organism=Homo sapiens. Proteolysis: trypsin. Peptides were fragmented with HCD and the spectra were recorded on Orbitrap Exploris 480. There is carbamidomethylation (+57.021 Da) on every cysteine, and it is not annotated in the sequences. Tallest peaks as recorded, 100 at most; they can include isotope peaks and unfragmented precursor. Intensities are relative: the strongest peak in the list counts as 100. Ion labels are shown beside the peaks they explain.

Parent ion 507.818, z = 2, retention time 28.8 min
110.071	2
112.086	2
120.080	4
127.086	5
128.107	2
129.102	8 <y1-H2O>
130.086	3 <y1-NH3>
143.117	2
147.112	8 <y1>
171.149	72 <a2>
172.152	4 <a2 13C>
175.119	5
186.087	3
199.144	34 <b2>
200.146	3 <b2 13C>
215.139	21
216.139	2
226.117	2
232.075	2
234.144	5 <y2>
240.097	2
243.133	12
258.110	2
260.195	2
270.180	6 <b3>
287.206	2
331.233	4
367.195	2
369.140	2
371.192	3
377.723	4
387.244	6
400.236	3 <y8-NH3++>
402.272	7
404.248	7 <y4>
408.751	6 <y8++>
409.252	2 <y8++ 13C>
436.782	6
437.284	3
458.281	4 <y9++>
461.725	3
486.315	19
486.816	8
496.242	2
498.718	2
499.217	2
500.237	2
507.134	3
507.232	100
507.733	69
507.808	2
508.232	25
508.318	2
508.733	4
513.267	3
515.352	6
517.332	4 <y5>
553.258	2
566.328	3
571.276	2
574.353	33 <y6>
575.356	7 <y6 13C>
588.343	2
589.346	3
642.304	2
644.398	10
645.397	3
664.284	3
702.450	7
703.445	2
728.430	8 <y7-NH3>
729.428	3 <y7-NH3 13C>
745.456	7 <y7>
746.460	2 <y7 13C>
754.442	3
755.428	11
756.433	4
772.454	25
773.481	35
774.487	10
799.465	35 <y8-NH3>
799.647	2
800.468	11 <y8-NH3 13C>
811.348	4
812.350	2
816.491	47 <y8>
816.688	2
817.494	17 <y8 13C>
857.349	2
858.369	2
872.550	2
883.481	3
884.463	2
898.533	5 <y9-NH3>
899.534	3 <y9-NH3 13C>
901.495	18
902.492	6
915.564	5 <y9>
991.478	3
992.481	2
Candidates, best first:
#1 VVAK[+43.0058]GLGLSK (confidence 90%)
Modifications: carbamylation on K4 | Calculated mass: 1013.6233 Da | Cleavages seen: 8 of 9 | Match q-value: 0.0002 | Source protein: Filamin-A (FLNA, P21333) | Taxon: Homo sapiens | Measured neutral mass: 1013.621 Da | Residues whose order the peaks leave open: G7-L8